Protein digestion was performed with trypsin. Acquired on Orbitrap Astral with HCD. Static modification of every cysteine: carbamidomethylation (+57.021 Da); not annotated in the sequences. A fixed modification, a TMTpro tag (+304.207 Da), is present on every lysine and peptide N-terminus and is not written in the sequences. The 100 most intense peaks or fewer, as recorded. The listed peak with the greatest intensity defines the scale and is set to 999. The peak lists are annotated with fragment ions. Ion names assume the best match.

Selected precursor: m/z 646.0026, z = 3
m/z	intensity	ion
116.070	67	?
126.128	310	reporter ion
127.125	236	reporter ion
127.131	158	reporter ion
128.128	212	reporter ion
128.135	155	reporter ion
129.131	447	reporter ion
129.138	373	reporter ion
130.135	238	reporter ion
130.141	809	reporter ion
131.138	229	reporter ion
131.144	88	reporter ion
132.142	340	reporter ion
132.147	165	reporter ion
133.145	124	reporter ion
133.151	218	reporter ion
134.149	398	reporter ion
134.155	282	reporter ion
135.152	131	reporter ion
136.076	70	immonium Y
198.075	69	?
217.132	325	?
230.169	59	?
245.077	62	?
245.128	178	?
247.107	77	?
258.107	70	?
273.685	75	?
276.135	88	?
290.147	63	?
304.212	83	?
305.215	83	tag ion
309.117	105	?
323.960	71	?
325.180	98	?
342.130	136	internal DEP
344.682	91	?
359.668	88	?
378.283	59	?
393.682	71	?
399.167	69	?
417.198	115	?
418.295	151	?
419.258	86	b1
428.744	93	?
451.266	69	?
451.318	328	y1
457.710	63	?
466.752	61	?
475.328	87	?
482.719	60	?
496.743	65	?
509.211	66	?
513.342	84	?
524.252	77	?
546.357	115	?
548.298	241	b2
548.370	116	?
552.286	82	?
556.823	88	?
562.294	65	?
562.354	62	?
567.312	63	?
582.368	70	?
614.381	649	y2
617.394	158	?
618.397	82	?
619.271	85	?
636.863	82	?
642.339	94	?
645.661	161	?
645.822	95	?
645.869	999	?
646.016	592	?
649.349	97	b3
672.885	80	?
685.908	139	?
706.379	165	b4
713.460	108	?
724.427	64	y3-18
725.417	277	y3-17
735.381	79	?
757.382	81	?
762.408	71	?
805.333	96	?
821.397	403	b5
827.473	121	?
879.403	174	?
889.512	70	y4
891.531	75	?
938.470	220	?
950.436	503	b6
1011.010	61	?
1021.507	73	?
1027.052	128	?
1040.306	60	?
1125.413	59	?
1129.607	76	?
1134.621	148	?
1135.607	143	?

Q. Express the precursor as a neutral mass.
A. 1934.986 Da, found by subtracting 1.00728 from the m/z and multiplying the difference by 3.

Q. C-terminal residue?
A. K, lysine.

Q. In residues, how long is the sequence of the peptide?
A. The peptide has 11 residues.

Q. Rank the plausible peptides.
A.
1. NETGDEPFQYK, 0.99

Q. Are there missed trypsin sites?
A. No, none.

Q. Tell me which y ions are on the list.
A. y1, y2 and y4.

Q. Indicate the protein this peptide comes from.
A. Glutamine synthetase (GLUL, P15104), residues 362 to 372.